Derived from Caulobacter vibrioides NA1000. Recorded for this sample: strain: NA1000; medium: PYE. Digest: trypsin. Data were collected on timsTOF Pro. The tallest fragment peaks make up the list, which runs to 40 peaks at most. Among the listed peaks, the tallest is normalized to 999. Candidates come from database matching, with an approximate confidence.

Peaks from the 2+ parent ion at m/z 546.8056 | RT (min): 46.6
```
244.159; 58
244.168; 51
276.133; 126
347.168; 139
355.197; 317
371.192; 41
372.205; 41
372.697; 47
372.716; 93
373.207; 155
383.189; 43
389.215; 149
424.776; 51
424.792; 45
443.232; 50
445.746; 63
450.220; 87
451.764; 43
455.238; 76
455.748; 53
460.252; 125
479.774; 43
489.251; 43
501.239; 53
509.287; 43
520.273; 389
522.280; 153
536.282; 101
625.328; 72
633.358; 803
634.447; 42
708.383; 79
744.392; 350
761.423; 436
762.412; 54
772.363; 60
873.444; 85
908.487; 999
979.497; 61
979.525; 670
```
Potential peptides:
* IAFQLFEPK, firm, 99%
Monoisotopic mass: 1091.6015 Da
Error: -4.5 ppm
Share of listed intensity explained: 78%
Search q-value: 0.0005
From protein: Electron transport complex I subunit, NADH-ubiquinone oxidoreductase (CCNA_01453, A0A0H3C847)
Protein's organism: Caulobacter vibrioides
Peptide ends: one end was not made by the enzyme
Order not fixed by the main ion series: P8-K9
Interpreted peaks:
908.487  y7
633.358  y5
979.525  y8
761.423  y6
520.273  y4
744.392  y6-NH3
355.197  y3-H2O
373.207  y3
389.215  internal-FQL
347.168  internal-AFQ
276.133  internal-FQ
460.252  b4
536.282  internal-FQLF
445.746  y7-H2O 2+
244.168  y2
443.232  b4-NH3
372.697  y6-NH3 2+
372.205  y6-H2O 2+